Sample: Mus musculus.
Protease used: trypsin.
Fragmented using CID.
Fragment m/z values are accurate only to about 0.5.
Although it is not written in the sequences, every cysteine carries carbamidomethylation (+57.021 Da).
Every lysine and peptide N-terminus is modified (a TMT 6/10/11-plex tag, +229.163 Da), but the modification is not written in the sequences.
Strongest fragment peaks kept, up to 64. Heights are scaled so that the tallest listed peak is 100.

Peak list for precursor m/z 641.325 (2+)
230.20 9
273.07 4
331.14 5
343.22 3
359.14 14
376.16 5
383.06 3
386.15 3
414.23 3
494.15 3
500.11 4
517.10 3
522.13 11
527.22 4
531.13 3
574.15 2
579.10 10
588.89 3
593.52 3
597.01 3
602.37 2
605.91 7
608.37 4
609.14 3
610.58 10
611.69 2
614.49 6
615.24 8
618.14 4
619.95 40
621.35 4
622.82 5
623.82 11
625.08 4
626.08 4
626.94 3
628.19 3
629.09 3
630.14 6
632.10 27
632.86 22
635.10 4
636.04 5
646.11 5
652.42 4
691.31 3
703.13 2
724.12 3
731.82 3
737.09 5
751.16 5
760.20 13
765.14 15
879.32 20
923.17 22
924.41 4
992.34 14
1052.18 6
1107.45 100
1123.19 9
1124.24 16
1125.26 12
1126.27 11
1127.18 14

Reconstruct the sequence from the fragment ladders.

The precursor's neutral mass is 1280.635 Da, given m/z 641.325 and charge 2+.

Starting from water plus a proton (19.018), the y series reads from the C-terminus:
y 517.10: +498.08 = an unread stretch
y 703.13: +186.03 = W
y 760.20: +57.07 = G
y 923.17: +162.97 = Y
Difference between MH+ and the last y ion: 358.47 = E with the terminal +229.16

b series from the N-terminal end, starting value H+ (1.007):
b1 359.14: +358.13 = E with the terminal +229.16
b2 522.13: +162.99 = Y
b3 579.10: +56.97 = G
b4 765.14: +186.04 = W
b5 879.32: +114.18 = N
b6 992.34: +113.02 = L/I
b7 1107.45: +115.11 = D
Taking water and the last b ion from MH+ leaves 156.18 = R

EYGWNLDR, calculated mass 1280.635 Da, is the peptide that was matched. The mass differences alone cannot distinguish L from I.

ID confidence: confident
What each peak is:
- 331.14: a1
- 359.14: b1
- 386.15: y3-NH3
- 494.15: a2
- 500.11: y4-NH3
- 517.10: y4
- 522.13: b2
- 579.10: b3
- 632.10: parent-H2O 2+
- 703.13: y5
- 760.20: y6
- 765.14: b4
- 879.32: b5
- 923.17: y7
- 992.34: b6
- 1107.45: b7